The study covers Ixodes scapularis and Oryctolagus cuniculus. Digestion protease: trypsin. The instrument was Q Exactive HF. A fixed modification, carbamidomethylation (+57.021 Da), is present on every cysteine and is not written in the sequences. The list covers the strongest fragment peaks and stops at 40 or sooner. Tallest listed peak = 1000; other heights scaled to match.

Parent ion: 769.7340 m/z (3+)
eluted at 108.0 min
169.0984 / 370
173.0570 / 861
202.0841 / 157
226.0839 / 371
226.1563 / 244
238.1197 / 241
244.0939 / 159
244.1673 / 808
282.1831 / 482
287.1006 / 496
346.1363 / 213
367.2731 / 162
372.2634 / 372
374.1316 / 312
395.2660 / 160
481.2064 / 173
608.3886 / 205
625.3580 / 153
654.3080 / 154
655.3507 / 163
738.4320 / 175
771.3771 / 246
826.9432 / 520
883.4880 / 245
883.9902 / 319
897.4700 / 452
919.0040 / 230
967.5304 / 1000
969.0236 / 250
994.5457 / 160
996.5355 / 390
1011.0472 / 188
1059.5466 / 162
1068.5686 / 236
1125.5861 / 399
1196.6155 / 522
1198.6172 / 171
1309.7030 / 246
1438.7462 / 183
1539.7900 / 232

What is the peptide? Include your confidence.
[Carbamyl]-ENSPALLTELAEVCEHVKPK - 0.85

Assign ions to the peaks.
169.0984 PA internal, 173.0570 b1, 202.0841 NS internal, 226.1563 y2-18, 244.1673 y2, 282.1831 PAL internal, 287.1006 b2, 346.1363 a3, 372.2634 y3, 374.1316 b3, 395.2660 PALL internal, 608.3886 y5, 625.3580 PALLTE internal, 655.3507 y11^2+, 826.9432 y14^2+, 883.4880 y15^2+, 883.9902 y15^2+ isotope, 897.4700 y7, 919.0040 y16^2+, 967.5304 y17^2+, 996.5355 y8, 1011.0472 y18^2+, 1059.5466 y19-17^2+, 1125.5861 y9, 1196.6155 y10, 1309.7030 y11, 1438.7462 y12, 1539.7900 y13